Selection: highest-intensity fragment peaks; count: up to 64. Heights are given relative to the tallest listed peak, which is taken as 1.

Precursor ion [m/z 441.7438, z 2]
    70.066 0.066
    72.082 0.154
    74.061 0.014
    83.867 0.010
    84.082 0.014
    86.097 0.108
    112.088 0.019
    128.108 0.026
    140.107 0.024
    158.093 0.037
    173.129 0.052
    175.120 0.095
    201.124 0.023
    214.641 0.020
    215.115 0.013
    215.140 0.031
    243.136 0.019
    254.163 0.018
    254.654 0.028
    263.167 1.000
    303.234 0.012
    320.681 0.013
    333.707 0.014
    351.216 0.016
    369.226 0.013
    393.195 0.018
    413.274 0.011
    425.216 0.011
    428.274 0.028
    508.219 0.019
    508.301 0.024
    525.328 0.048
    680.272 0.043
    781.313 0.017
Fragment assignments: y1 (175.120); y3 (428.274); y4 (525.328); y4^2 (263.167); y5^2 (320.681); b2 (243.136); y1-NH3 (158.093); y4-NH3 (508.301); y4-NH3^2 (254.654); a2 (215.140); int. PR (254.163); int. PPR (351.216); P immonium (70.066); L/I immonium (86.097); R-NH3 immonium (112.088)
Peptide call: IEDPPRR
Confidence in the match: high, 90%
Chemical formula: C37H63N13O12; Calculated mass: 881.4719 Da; Mass error: +1.3 ppm
Probably co-isolated: VTGDDSMR/2 at m/z 440.70, with b2 (201.124); y3 (393.195); y4 (508.219); y6 (680.272); y7 (781.313)

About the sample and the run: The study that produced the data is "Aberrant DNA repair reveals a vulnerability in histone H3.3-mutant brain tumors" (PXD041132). The sample analysed here came from Homo sapiens. Sample details: strain: U2OS; material: cells (histone gel bands from total extract). Digestion: trypsin. The mass spectrometer used was Q Exactive HF, with HCD as the fragmentation method.